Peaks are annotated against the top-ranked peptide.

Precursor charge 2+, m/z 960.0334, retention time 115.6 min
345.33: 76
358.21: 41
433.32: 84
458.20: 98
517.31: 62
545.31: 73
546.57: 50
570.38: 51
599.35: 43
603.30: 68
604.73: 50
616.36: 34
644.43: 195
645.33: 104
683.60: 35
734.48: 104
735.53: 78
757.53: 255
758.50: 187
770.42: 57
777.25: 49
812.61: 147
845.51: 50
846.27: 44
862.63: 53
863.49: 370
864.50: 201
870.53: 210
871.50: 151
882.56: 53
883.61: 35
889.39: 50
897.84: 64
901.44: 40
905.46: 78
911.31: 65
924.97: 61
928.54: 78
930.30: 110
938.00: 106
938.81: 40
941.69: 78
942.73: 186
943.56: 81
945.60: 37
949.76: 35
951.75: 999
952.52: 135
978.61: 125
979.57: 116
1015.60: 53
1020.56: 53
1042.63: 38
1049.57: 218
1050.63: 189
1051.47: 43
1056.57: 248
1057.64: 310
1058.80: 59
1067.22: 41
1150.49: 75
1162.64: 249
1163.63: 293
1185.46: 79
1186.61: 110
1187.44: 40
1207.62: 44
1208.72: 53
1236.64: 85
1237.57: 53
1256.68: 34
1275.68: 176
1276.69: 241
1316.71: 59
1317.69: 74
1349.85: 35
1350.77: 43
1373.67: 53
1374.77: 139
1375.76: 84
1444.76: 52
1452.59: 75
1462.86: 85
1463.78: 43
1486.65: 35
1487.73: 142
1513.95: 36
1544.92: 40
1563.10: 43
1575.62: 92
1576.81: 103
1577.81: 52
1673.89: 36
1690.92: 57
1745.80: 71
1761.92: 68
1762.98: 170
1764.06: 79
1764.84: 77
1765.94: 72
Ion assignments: y2 +GK[TMT6plex] (433.32); y4 +GL (603.30); y5 +M (734.48); y6 +E (863.49); y7 +D (978.61); y8 +A (1049.57); y9 +L (1162.64); y10 +I (1275.68); y11 +V (1374.77); b2 +[TMT6plex]-NN (458.20); b3 +S (545.31); b4 +V (644.43); b5 +I (757.53); b6 +L (870.53); b7 +A (941.69); b8 +D (1056.57); b10 +EM (1316.71); b11 +G (1373.67); b12 +L (1486.65); y1-H2O (358.21); y6-H2O (845.51); y12-NH3 (1444.76); a3 (517.31); a4 (616.36); b4 isotope (645.33); y6 isotope (864.50); y11 isotope (1375.76)
Leading candidate: [TMT6plex]-NNSVILADEMGLGK[TMT6plex]
How sure: 99%
Mods: a TMT 6/10/11-plex tag on the N-terminus and a TMT 6/10/11-plex tag on K14; Formula: C77[13C]8H145N19[15N]2O26S; Share of listed intensity explained: 34%; Observed mass: 1918.052 Da

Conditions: The biological source of the sample is Homo sapiens. Proteolytic enzyme: trypsin. Acquisition details: instrument Orbitrap Fusion Lumos, fragmentation CID. Low-resolution MS/MS; allow 0.5 m/z on fragment masses.